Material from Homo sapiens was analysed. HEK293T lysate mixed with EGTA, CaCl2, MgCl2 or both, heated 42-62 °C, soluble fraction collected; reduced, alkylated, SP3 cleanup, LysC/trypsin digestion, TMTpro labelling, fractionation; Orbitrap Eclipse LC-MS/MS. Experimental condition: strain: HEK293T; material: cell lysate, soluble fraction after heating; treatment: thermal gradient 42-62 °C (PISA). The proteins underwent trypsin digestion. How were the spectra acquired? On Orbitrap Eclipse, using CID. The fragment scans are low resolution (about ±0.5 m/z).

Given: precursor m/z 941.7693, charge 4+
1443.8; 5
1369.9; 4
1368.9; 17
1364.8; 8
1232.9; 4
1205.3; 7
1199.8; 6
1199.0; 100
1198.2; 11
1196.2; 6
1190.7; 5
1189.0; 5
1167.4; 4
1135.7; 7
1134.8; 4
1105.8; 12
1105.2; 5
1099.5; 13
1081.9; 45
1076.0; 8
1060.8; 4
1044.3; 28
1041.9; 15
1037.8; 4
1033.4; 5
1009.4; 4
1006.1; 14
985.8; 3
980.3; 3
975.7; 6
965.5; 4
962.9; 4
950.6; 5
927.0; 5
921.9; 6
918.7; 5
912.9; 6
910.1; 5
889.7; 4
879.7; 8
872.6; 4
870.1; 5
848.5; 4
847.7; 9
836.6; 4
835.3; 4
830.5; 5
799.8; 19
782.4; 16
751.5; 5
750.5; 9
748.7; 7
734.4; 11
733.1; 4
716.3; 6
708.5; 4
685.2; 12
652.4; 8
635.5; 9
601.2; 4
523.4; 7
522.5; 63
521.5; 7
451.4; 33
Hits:
1) TVLIAC[Carbamidomethyl]NVK[TMTpro]QMSK[TMTpro]DAQPSFSAEDIAK[TMTpro]	confident, 99%
Error: +0.3 ppm | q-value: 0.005 | From protein: DNA replication licensing factor MCM3 (MCM3, P25205) | Location: 258-283 | Measured neutral mass: 3763.048 Da
Labelled peaks:
1443.8; 5 <none>
1369.9; 4 <y10 13C>
1368.9; 17 <y10>
1364.8; 8 <none>
1232.9; 4 <none>
1205.3; 7 <none>
1199.8; 6 <none>
1199.0; 100 <b16++>
1198.2; 11 <none>
1196.2; 6 <none>
1190.7; 5 <none>
1189.0; 5 <none>
1167.4; 4 <y16++>
1135.7; 7 <none>
1134.8; 4 <b15++>
1105.8; 12 <none>
1105.2; 5 <none>
1099.5; 13 <b14++>
1081.9; 45 <b24+++>
1076.0; 8 <none>
1060.8; 4 <none>
1044.3; 28 <b23+++>
1041.9; 15 <b13++>
1037.8; 4 <y7>
1033.4; 5 <none>
1009.4; 4 <none>
1006.1; 14 <none>
985.8; 3 <none>
980.3; 3 <none>
975.7; 6 <none>
965.5; 4 <none>
962.9; 4 <none>
950.6; 5 <y6>
927.0; 5 <none>
921.9; 6 <none>
918.7; 5 <none>
912.9; 6 <none>
910.1; 5 <none>
889.7; 4 <none>
879.7; 8 <y5>
872.6; 4 <none>
870.1; 5 <none>
848.5; 4 <none>
847.7; 9 <none>
836.6; 4 <none>
835.3; 4 <none>
830.5; 5 <none>
799.8; 19 <b16+++>
782.4; 16 <b11++>
751.5; 5 <y4 13C>
750.5; 9 <y4>
748.7; 7 <none>
734.4; 11 <none>
733.1; 4 <none>
716.3; 6 <none>
708.5; 4 <none>
685.2; 12 <y10++>
652.4; 8 <b9++>
635.5; 9 <y3>
601.2; 4 <none>
523.4; 7 <y2 13C>
522.5; 63 <y2>
521.5; 7 <none>
451.4; 33 <y1>